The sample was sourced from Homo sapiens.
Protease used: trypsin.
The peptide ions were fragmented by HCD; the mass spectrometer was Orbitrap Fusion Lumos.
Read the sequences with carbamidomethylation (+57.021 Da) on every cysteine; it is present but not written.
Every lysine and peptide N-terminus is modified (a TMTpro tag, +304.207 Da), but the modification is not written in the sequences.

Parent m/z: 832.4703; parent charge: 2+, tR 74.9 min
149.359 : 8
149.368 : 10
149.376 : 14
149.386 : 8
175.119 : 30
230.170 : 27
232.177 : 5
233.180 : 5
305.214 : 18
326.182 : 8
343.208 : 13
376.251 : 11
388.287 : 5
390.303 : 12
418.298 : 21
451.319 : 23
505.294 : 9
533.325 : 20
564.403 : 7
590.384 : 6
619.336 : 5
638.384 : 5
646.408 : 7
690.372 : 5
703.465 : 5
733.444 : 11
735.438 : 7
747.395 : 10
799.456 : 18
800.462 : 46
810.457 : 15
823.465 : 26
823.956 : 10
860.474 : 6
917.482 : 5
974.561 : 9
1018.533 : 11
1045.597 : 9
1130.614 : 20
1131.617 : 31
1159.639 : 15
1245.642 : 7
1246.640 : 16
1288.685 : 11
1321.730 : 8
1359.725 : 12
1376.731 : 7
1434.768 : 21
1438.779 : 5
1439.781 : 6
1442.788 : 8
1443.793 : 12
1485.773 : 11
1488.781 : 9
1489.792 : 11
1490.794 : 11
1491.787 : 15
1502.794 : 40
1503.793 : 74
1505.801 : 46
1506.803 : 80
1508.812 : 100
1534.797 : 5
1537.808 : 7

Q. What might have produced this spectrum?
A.
1) AENAGLSSTAGLLR (confidence 0.99)

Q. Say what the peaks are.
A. {"y1": 175.119, "precursor-H2O++": 823.465, "tag ion": 305.214, "y12": 1159.639, "b1": 376.251, "y13": 1288.685, "precursor-NH3++": 823.956, "b5": 747.395, "b2": 505.294, "y10": 974.561, "y11": 1045.597, "b11-H2O": 1245.642, "b12": 1376.731, "b6": 860.474, "b4": 690.372, "b3": 619.336}

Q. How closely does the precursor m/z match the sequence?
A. The m/z calculates to 832.4685, so the error is +2.1 ppm.

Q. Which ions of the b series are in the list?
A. b1, b2, b3, b4, b5, b6 and b12.

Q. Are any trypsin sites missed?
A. No missed sites.

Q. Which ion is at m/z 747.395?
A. The identity of the m/z 747.395 peak is b5: the first 5 residues (AENAG), charge 1+.